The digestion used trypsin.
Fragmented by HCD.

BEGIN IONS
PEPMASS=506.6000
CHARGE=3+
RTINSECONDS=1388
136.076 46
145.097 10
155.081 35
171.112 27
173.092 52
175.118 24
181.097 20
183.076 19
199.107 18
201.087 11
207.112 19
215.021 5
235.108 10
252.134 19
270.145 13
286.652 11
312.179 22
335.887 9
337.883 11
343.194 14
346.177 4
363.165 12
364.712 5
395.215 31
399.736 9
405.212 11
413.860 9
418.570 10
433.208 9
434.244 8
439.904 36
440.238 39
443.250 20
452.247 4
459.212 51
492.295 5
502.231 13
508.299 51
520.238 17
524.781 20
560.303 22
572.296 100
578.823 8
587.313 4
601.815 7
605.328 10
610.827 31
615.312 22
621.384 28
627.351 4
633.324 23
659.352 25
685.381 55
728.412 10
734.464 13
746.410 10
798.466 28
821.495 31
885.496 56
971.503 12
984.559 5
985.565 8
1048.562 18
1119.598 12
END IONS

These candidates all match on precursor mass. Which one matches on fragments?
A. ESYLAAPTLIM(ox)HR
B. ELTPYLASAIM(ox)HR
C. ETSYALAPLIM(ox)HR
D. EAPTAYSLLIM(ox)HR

D
Match counts for b and y ions: 7 for A, 5 for B, 7 for C and 18 for D.

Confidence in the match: almost certain, 99%
Annotation: 175.118 is y1, 312.179 is y2, 459.212 is y3, 572.296 is y4, 286.652 is y4^2, 685.381 is y5, 343.194 is y5^2, 798.466 is y6, 399.736 is y6^2, 885.496 is y7, 443.250 is y7^2, 1048.562 is y8, 524.781 is y8^2, 1119.598 is y9, 560.303 is y9^2, 610.827 is y10^2, 659.352 is y11^2, 439.904 is y11^3, 201.087 is b2, 395.215 is y3-CH4SO, 508.299 is y4-CH4SO, 621.384 is y5-CH4SO, 734.464 is y6-CH4SO, 821.495 is y7-CH4SO, 434.244 is y7-H2O^2, 984.559 is y8-CH4SO, 578.823 is y10-CH4SO^2, 601.815 is y10-H2O^2, 627.351 is y11-CH4SO^2, 183.076 is b2-H2O, 173.092 is a2, 270.145 is a3, 171.112 is int. PT-CO, 181.097 is int. PT-H2O, 199.107 is int. PT, 207.112 is int. AY-CO, 235.108 is int. AY, 433.208 is int. PTAY, 520.238 is int. PTAYS, 633.324 is int. PTAYSL, 136.076 is immonium Y, 440.238 is y11^3 iso1